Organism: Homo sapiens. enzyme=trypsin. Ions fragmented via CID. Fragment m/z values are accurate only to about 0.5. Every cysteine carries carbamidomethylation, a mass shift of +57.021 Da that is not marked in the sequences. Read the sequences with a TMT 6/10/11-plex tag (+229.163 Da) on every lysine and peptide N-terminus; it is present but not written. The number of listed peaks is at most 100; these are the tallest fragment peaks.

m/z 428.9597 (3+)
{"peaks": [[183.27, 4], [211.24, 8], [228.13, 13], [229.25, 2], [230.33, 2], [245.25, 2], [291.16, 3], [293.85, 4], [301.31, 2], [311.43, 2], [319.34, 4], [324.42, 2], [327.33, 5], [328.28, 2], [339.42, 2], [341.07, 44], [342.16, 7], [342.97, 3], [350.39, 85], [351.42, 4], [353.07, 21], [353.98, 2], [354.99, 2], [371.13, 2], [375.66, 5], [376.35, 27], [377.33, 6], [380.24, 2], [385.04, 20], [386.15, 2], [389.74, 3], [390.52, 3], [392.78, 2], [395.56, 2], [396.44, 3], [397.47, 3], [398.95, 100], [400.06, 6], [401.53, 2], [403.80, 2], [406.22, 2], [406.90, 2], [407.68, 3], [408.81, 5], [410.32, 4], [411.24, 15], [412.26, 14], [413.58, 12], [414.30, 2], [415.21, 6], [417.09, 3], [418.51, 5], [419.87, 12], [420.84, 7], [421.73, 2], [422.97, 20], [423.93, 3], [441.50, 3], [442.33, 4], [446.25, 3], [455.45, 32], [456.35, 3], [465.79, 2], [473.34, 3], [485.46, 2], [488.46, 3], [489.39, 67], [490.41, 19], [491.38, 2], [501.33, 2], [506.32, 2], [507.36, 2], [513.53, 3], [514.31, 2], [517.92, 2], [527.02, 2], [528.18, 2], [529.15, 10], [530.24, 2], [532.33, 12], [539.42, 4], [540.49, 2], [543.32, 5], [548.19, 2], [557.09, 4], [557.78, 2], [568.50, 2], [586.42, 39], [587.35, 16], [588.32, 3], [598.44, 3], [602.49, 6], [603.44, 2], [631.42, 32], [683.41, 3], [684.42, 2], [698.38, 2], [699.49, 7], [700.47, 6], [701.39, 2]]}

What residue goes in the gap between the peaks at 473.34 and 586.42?
A residue mass of 113.08, that of leucine or isoleucine (L/I), matches the observed gap of 113.08.

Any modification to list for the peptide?
Nope.

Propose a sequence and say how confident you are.
ATALPLLK (confidence 0.85)

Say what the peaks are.
y4 2+ (350.39); y1 (376.35); y1 13C (377.33); b6 2+ (398.95); parent-H2O 3+ (422.97); b7 2+ (455.45); b3 (473.34); y2 (489.39); y2 13C (490.41); b4 (586.42); b4 13C (587.35); y3 (602.49); y3 13C (603.44); b5 (683.41); y4 (699.49)

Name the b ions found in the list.
b3, b4, b5, b6 and b7.

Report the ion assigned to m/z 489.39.
m/z 489.39 is due to y2, that is, the last 2 residues (LK), charge 1+.

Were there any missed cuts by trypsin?
It has none.

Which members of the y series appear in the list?
y1, y2, y3 and y4.